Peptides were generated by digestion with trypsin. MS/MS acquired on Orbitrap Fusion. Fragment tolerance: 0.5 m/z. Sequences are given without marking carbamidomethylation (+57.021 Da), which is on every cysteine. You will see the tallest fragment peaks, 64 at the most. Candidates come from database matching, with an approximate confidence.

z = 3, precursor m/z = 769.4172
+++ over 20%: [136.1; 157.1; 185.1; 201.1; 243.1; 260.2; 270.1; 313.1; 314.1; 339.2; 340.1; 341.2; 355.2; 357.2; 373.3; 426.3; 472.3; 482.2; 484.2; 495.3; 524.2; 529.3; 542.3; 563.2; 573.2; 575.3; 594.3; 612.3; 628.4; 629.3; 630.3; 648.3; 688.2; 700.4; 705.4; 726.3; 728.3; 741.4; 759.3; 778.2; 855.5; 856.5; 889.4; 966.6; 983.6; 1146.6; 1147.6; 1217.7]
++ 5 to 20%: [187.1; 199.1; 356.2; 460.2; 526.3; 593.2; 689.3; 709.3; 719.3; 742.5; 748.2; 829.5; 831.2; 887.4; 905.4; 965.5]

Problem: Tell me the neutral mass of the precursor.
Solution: 2305.230 Da, which is the difference m/z − 1.00728 multiplied by 3.

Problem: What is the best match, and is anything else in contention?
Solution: AIQLDANYAEAYQNLGVVLLK 99%

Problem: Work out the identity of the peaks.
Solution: 136.1 [Imm-Y], 157.1 [a2], 185.1 [b2], 187.1 [y3^2+], 243.1 [y2-NH3], 260.2 [y2], 313.1 [b3], 355.2 [y3-H2O], 373.3 [y3], 426.3 [b4], 472.3 [y4], 524.2 [b5-NH3], 594.3 [b6-H2O], 612.3 [b6], 628.4 [y6], 700.4 [y13-H2O^2+], 709.3 [b7-NH3 or y13^2+], 726.3 [b7 or b13^2+], 741.4 [y7], 855.5 [y8], 856.5 [y8 iso1], 889.4 [b8], 966.6 [y9-NH3], 983.6 [y9], 1146.6 [y10], 1147.6 [y10 iso1], 1217.7 [y11]

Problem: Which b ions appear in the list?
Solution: b2, b3, b4, b6 and b8.

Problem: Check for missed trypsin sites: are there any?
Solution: None.

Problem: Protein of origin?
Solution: Glycosyl transferase, family 2 (Tery_3371, Q10Z51), residues 336 to 356.